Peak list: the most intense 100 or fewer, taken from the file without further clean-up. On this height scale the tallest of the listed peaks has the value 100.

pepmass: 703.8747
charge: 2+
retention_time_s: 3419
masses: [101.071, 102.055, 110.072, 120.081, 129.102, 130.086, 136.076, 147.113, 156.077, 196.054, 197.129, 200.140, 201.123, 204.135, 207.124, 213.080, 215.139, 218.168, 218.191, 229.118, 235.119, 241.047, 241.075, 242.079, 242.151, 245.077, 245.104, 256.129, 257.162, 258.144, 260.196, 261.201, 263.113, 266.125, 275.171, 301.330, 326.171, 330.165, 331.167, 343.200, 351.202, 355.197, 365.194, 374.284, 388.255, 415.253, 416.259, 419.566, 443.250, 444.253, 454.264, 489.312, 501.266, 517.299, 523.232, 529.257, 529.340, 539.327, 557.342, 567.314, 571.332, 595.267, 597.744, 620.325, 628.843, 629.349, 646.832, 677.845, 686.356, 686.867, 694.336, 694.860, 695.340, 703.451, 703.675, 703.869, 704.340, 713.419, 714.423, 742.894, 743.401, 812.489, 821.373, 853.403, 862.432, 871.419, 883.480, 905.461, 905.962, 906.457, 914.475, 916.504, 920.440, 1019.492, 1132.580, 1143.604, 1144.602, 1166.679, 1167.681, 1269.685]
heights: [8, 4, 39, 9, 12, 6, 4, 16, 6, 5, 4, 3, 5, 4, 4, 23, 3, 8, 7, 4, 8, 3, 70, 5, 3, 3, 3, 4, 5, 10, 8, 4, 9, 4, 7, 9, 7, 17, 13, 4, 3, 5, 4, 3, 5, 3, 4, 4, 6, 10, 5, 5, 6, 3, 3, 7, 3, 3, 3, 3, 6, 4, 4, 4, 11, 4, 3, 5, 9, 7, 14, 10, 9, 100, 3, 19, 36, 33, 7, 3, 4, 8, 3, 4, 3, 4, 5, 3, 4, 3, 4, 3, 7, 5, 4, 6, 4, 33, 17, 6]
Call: HCPSAVVPVELQK, probability 99%
Mods: none; Molecular formula: C62H103N17O18S; Cleavages seen: 8 of 12; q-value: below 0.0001; Stretches of unproven order: P3-V6, P8-V9
Identified fragments: 101.071 Q immonium, 102.055 E immonium, 110.072 H immonium, 129.102 y(1)-H2O, 130.086 y(1)-NH3, 147.113 y(1), 197.129 int. VP, 201.123 int. VE-CO, 213.080 a(2), 229.118 int. VE, 241.075 b(2), 242.079 b(2) isotope, 242.151 int. LQ, 256.129 int. PSA, 257.162 y(2)-H2O, 258.144 y(2)-NH3, 275.171 y(2), 326.171 int. PVE, 355.197 int. PSAV, 388.255 y(3), 454.264 int. PSAVV, 517.299 y(4), 567.314 int. PVELQ, 595.267 b(6), 694.336 b(7), 695.340 b(7) isotope, 713.419 y(6), 714.423 y(6) isotope, 812.489 y(7), 1019.492 b(10), 1132.580 b(11), 1166.679 y(11), 1167.681 y(11) isotope, 1269.685 y(12)

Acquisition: Species of origin: Mus musculus. Proteins were digested with trypsin. Spectra from Q Exactive HF, fragmentation method HCD.